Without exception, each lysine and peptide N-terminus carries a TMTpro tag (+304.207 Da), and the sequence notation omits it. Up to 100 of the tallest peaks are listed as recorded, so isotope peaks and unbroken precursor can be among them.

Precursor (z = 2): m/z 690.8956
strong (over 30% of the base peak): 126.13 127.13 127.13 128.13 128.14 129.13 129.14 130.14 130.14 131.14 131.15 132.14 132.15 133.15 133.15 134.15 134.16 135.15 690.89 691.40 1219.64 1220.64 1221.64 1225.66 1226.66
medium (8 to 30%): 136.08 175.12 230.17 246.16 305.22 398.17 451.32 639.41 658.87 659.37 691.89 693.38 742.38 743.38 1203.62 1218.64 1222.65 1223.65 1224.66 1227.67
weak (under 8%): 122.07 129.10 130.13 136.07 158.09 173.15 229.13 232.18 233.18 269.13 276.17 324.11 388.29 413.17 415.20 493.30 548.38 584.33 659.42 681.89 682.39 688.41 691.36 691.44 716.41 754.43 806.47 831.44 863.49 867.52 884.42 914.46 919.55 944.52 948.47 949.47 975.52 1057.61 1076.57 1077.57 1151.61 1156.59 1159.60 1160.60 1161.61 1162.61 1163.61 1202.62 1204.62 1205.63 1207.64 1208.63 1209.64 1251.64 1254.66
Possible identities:
#1 TSAEIISEAR 99%
Elemental formula: C52[13C]7H102N14[15N]2O21
Intensity explained: 68%
Species: Mus musculus
Residues whose order the peaks leave open: A3-E4, S7-E8
Identified fragments: 175.12 y1 | 246.16 y2 | 688.41 y6 | 975.52 y9 | 493.30 b2 | 693.38 b4 | 806.47 b5 | 919.55 b6 | 158.09 y1-NH3 | 229.13 y2-NH3 | 681.89 parent-H2O++ | 690.89 parent++ | 305.22 intact tag | 126.13 tag reporter | 127.13 tag reporter | 127.13 tag reporter | 128.13 tag reporter | 128.14 tag reporter | 129.13 tag reporter | 129.14 tag reporter | 130.13 tag reporter | 130.14 tag reporter | 130.14 tag reporter | 131.14 tag reporter | 131.15 tag reporter | 132.14 tag reporter | 132.15 tag reporter | 133.15 tag reporter | 133.15 tag reporter | 134.15 tag reporter | 134.16 tag reporter | 135.15 tag reporter | 682.39 parent-H2O++ 13C | 691.40 parent++ 13C | 691.89 parent++ 13C2

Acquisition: The specimen is from Mus musculus. Sample details: run type: fraction series; material: neocortex; fraction: basic pH fraction 42. Protease for the digest: trypsin. Instrument: Orbitrap Exploris 480 (fragmentation by HCD).